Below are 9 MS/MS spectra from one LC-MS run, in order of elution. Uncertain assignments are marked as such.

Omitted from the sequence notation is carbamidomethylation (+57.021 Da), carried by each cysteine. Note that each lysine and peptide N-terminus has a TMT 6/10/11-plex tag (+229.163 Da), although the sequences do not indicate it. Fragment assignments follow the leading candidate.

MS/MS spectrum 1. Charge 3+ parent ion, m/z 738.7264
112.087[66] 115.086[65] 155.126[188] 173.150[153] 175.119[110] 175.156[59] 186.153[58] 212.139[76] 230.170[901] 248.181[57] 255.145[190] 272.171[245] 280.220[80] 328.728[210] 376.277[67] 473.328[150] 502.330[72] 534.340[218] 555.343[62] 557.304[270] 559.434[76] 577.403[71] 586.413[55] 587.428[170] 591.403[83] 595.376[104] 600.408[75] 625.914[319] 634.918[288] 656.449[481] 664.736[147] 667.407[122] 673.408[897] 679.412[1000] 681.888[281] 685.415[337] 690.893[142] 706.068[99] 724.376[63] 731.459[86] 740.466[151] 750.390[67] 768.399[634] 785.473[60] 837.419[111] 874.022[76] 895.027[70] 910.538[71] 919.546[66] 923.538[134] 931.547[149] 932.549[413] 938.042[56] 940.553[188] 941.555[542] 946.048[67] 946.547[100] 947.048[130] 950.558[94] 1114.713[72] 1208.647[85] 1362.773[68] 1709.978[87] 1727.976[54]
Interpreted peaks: y1+ +R at 175.119 | y2+ +P at 272.171 | y5+ +PST at 557.304 | y7+ +PN at 768.399 | b1+ +K at 587.428 | y2-NH3+ at 255.145 | y7-H2O+ at 750.390 | y8-H3PO4+ at 837.419 | y11-H3PO4+ at 1362.773 | y11-H3PO4++ at 681.888 | b2-H3PO4+ at 656.449 | b2-H3PO4++ at 328.728 | b5-H3PO4++ at 591.403 | a1+ at 559.434 | prec-H3PO4+++ at 706.068 | immonium R-NH3 at 112.087 | intact tag at 230.170
Candidate: KS[Phospho]PAKS[Phospho]PNPSTPR (0.95)
Elemental formula: C82[13C]12H161N22[15N]3O31P2 | Error: -0.2 ppm | Explained intensity: 35% | Bonds covered: 5 of 12 | Measured neutral mass: 2213.157 Da | Stretches of unproven order: S2-S6, P7-N8, P9-T11

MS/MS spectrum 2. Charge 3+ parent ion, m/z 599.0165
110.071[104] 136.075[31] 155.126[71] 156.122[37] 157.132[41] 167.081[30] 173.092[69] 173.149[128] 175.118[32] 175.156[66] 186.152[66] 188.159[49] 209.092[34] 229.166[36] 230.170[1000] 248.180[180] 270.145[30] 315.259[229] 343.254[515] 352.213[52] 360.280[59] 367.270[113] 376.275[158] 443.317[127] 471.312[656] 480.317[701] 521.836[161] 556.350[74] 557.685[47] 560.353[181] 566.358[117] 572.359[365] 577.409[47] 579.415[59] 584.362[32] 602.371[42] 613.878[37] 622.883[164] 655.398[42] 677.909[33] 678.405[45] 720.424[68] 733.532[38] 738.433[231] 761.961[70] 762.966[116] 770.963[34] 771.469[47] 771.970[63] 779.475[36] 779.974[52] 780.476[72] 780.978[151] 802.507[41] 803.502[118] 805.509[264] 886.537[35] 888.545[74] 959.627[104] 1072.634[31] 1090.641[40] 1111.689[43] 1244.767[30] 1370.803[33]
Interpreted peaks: y1+ +K at 376.275 | y2+ +K at 733.532 | y2++ at 367.270 | y4+ +PE at 959.627 | y4++ at 480.317 | b1+ +L at 343.254 | b2+ +Q at 471.312 | b4+ +PS at 655.398 | y5-H3PO4++ at 521.836 | y7-H3PO4++ at 613.878 | y8-H3PO4++ at 677.909 | b5-H3PO4+ at 738.433 | a1+ at 315.259 | a2+ at 443.317 | prec-H3PO4+++ at 566.358 | internal PEK at 584.362 | intact tag at 230.170 | y8-H3PO4++ M+1 at 678.405
Candidate: LQPST[Phospho]PEKK (0.99)
Elemental formula: C69[13C]12H139N15[15N]3O24P | Error: +0.9 ppm | Explained intensity: 55% | Bonds covered: 6 of 8 | Measured neutral mass: 1794.028 Da | Stretches of unproven order: P3-S4, P6-E7

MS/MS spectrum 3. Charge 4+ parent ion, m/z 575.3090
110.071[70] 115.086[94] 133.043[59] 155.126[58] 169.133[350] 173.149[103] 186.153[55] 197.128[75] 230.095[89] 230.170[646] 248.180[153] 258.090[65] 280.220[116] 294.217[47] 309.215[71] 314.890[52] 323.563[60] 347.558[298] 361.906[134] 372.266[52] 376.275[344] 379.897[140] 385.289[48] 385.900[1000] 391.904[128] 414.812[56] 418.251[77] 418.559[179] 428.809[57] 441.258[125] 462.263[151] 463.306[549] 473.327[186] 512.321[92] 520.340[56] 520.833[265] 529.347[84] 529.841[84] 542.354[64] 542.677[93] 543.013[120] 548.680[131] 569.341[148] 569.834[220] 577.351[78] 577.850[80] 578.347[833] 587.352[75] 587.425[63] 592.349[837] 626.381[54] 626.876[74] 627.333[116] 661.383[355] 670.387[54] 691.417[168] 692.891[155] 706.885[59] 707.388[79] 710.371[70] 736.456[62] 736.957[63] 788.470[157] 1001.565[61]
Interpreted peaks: y1+ +K at 376.275 | y2+ +S at 463.306 | y3+ +E at 592.349 | y4+ +V at 691.417 | y5+ +P at 788.470 | b2++ +RK at 372.266 | b3++ +L at 428.809 | b6++ +S[Phospho]DD at 627.333 | b6+++ at 418.559 | b5-H3PO4++ at 520.833 | b6-H3PO4++ at 578.347 | b7-H3PO4++ at 626.876 | b8-H3PO4++ at 706.885 | immonium C(cam) at 133.043 | intact tag at 230.170 | b8-H3PO4++ M+1 at 707.388
Candidate: RKLS[Phospho]DDPCPVESK (0.98)
Elemental formula: C87[13C]12H168N22[15N]3O32PS | Error: +0.4 ppm | Explained intensity: 42% | Bonds covered: 8 of 12 | Measured neutral mass: 2297.207 Da | Stretches of unproven order: R1-K2, S4-D6, P7-C8

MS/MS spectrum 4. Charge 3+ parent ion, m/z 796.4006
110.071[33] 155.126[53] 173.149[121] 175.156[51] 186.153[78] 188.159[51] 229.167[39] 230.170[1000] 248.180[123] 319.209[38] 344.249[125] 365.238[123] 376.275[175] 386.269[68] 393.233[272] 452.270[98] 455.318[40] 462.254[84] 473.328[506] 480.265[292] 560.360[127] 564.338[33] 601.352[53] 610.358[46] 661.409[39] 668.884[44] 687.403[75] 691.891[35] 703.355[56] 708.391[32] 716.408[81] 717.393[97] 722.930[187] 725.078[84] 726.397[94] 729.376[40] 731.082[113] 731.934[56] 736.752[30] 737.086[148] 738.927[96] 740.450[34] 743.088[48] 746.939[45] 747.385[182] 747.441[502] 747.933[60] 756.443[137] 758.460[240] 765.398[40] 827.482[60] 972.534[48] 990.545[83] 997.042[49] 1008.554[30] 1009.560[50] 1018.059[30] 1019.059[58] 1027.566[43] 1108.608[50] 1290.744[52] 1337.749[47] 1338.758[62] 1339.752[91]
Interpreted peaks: y1+ +K at 376.275 | y2+ +P at 473.328 | y3+ +S at 560.360 | y4+ +T at 661.409 | y5+ +P at 758.460 | b1+ +Y at 393.233 | b2+ +S at 480.265 | y2-H2O+ at 455.318 | y5-H2O+ at 740.450 | y6-H3PO4+ at 827.482 | y7-H3PO4+ at 990.545 | y9-H3PO4++ at 722.930 | b2-H2O+ at 462.254 | b5-H3PO4+ at 747.385 | b7-H3PO4++ at 601.352 | a1+ at 365.238 | a2+ at 452.270 | intact tag at 230.170
Candidate: YSPTS[Phospho]PKYS[Phospho]PTSPK (0.85); YSPT[Phospho]SPKYS[Phospho]PTSPK (0.15)
Elemental formula: C94[13C]12H168N19[15N]3O35P2 | Error: -1.3 ppm | Explained intensity: 52% | Bonds covered: 7 of 13 | Measured neutral mass: 2386.180 Da | Stretches of unproven order: P3-S9

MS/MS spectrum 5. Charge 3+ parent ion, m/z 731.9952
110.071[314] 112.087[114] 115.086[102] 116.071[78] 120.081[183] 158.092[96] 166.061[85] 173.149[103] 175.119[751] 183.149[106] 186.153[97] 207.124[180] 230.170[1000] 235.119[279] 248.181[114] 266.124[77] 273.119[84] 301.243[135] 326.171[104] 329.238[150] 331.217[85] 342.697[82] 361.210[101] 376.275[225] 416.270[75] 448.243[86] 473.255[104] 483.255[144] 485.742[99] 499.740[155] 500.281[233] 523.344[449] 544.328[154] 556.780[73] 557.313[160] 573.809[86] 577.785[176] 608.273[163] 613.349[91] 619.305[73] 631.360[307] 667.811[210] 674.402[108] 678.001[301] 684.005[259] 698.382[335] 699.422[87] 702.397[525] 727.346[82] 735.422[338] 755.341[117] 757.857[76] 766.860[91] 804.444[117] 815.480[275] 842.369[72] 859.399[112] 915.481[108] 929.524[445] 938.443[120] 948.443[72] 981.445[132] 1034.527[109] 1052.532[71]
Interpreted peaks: y1+ +R at 175.119 | y4+ +PLD at 500.281 | y6+ +PT at 698.382 | b1+ +M at 361.210 | b2+ +S at 448.243 | b3+ +C at 608.273 | b4+ +F at 755.341 | b5+ +S at 842.369 | b6++ +R at 499.740 | y1-NH3+ at 158.092 | y2-NH3+ at 273.119 | y4-NH3+ at 483.255 | b6-NH3+ at 981.445 | a4+ at 727.346 | internal PLD at 326.171 | immonium R-NH3 at 112.087 | immonium F at 120.081 | intact tag at 230.170
Candidate: MSCFSRPSM[Oxidation]S[Phospho]PTPLDR (0.80); MSCFSRPS[Phospho]M[Oxidation]SPTPLDR (0.15)
Measured neutral mass: 2192.964 Da

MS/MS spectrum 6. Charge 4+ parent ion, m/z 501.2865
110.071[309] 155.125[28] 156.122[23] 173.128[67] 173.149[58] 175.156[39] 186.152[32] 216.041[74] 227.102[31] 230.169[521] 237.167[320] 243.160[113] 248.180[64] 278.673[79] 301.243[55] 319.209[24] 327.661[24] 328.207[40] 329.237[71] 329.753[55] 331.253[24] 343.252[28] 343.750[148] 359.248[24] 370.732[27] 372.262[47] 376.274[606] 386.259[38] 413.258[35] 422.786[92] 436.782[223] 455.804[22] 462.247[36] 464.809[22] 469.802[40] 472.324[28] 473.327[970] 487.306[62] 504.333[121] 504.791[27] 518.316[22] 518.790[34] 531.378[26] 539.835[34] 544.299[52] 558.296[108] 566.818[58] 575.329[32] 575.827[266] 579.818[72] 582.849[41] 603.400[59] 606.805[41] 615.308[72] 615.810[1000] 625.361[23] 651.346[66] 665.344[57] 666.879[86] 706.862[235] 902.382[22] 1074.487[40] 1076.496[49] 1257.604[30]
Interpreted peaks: y1+ +K at 376.274 | y2+ +P at 473.327 | y2++ at 237.167 | b1+ +V at 329.237 | b2++ +K at 343.750 | b3++ +G at 372.262 | b4++ +E at 436.782 | b5++ +Y[Phospho] at 558.296 | b6++ +D at 615.810 | b7++ +V at 665.344 | y1-NH3+ at 359.248 | b6-H2O++ at 606.805 | b8-H2O++ at 706.862 | a1+ at 301.243 | immonium Y(ph) at 216.041 | intact tag at 230.169
Candidate: VKGEY[Phospho]DVTVPK (0.55); VKGEYDVT[Phospho]VPK (0.45)
Measured neutral mass: 2001.117 Da

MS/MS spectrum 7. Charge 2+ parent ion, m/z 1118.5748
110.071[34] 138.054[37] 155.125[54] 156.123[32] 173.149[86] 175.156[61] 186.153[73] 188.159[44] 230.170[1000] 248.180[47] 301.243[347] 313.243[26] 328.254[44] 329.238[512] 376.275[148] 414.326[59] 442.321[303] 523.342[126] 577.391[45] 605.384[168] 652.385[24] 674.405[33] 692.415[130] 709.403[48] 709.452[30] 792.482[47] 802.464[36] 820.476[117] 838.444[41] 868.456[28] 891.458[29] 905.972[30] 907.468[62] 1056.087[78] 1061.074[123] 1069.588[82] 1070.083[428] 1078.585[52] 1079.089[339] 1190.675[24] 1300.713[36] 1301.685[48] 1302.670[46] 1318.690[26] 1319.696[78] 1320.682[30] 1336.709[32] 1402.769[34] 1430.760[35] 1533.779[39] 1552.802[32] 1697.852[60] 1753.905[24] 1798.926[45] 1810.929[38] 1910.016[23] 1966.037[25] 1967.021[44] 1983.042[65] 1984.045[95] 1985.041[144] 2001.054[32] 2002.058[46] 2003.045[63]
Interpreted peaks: y1+ +K at 376.275 | y2+ +F at 523.342 | y3+ +E at 652.385 | y4+ +G at 709.403 | y5+ +E at 838.444 | b1+ +V at 329.238 | b2+ +I at 442.321 | b3+ +Y at 605.384 | b4+ +S at 692.415 | b5+ +Q at 820.476 | y6-H3PO4+ at 907.468 | y10-H3PO4+ at 1318.690 | y12-H3PO4+ at 1533.779 | b4-H2O+ at 674.405 | b5-H2O+ at 802.464 | b10-H3PO4+ at 1300.713 | a1+ at 301.243 | a2+ at 414.326 | a3+ at 577.391 | a5+ at 792.482 | prec-H3PO4++ at 1069.588 | intact tag at 230.170
Candidate: VIYSQPSARS[Phospho]EGEFK (0.85); VIYSQPS[Phospho]ARSEGEFK (0.10)
Elemental formula: C91[13C]8H157N22[15N]2O32P | Error: +0.4 ppm | Explained intensity: 56% | Bonds covered: 10 of 14 | Measured neutral mass: 2235.135 Da | Stretches of unproven order: P6-S10

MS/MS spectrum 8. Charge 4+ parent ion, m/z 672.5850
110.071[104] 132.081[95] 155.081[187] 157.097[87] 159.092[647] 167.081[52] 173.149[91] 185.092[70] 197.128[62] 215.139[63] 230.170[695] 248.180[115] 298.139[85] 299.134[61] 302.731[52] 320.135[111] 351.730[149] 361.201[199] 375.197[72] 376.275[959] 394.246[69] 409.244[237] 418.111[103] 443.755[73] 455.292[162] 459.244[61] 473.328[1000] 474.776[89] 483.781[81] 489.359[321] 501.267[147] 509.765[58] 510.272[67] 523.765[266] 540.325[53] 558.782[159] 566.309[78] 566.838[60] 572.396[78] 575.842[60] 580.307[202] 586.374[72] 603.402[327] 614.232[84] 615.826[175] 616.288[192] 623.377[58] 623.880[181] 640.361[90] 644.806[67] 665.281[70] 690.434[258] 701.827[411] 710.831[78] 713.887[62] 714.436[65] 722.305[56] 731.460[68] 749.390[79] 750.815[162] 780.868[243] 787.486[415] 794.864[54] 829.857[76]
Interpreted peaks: y1+ +K at 376.275 | y2+ +I at 489.359 | y3+ +N at 603.402 | y4+ +S at 690.434 | y5+ +P at 787.486 | y5++ at 394.246 | b2++ +KD at 351.730 | b3++ +D at 409.244 | b7++ at 665.281 | b9++ +GG at 722.305 | b10++ +G at 750.815 | y3-NH3+ at 586.374 | b4-H3PO4++ at 443.755 | b5-H3PO4++ at 501.267 | b6-H3PO4++ at 558.782 | b8-H3PO4++ at 644.806 | b10-H3PO4++ at 701.827 | b11-H3PO4++ at 794.864 | internal PS-CO at 157.097 | internal PS-H2O at 167.081 | internal PS at 185.092 | internal IT-H2O at 197.128 | internal IT at 215.139 | internal PSN at 299.134 | immonium W at 159.092 | intact tag at 230.170
Candidate: KDDS[Phospho]DDDGGGWITPSNIK (0.99)
Elemental formula: C104[13C]12H183N25[15N]3O42P | Error: +0.5 ppm | Explained intensity: 54% | Bonds covered: 10 of 17 | Measured neutral mass: 2686.311 Da | Stretches of unproven order: K1-D2, S4-D7, W11-T13

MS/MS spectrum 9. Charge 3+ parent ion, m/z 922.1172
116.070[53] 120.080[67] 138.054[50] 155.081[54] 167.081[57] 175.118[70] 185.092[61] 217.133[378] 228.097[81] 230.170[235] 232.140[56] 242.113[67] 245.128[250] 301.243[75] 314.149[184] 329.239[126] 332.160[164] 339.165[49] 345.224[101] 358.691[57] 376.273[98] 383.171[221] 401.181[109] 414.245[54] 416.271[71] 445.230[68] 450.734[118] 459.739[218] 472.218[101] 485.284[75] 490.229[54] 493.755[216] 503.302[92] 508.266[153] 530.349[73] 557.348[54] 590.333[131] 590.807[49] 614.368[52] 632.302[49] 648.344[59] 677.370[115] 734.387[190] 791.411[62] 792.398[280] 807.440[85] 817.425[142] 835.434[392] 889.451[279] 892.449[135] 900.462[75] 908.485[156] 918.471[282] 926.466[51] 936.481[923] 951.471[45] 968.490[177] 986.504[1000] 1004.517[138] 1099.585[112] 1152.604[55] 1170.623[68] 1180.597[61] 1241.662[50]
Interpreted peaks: y1+ +R at 175.118 | y2+ +G at 232.140 | y3+ +L at 345.224 | b1+ +V at 329.239 | b2+ +S at 416.271 | b3+ +S at 503.302 | b4+ +S at 590.333 | b5+ +S at 677.370 | b6+ +G at 734.387 | b7+ +T at 835.434 | b8+ +T at 936.481 | b10+ +PF at 1180.597 | y4-H3PO4+ at 414.245 | y6-H3PO4+ at 648.344 | y8-H3PO4+ at 792.398 | y9-H3PO4++ at 445.230 | y10-H3PO4+ at 986.504 | y10-H3PO4++ at 493.755 | y11-H3PO4+ at 1099.585 | y12-H3PO4+ at 1170.623 | y13-H3PO4+ at 1241.662 | b7-H2O+ at 817.425 | b8-H2O+ at 918.471 | a1+ at 301.243 | a7+ at 807.440 | a8+ at 908.485 | a10+ at 1152.604 | prec-H3PO4+++ at 889.451 | internal PG at 155.081 | internal PF-CO at 217.133 | internal PGS at 242.113 | internal PF at 245.128 | internal PFS-H2O at 314.149 | internal PFS at 332.160 | internal PPGS at 339.165 | internal PFSSA at 490.229 | immonium F at 120.080 | intact tag at 230.170
Candidate: VSSSSGTTPFSSAAALPPGSYAS[Phospho]LGR (0.99)
Elemental formula: C114[13C]4H188N30[15N]O43P | Error: -0.8 ppm | Explained intensity: 74% | Bonds covered: 12 of 25 | Measured neutral mass: 2763.330 Da | Stretches of unproven order: P9-F10, S11-S23

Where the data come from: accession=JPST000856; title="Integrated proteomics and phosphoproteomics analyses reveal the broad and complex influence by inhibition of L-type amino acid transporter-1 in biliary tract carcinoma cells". The sample was sourced from Homo sapiens. Sample conditions: strain: HuCCT1; material: biliary tract cancer cells; extract: IMAC phosphopeptide enrichment. Enzyme used for proteolysis: trypsin. Instrument for these spectra: Q Exactive.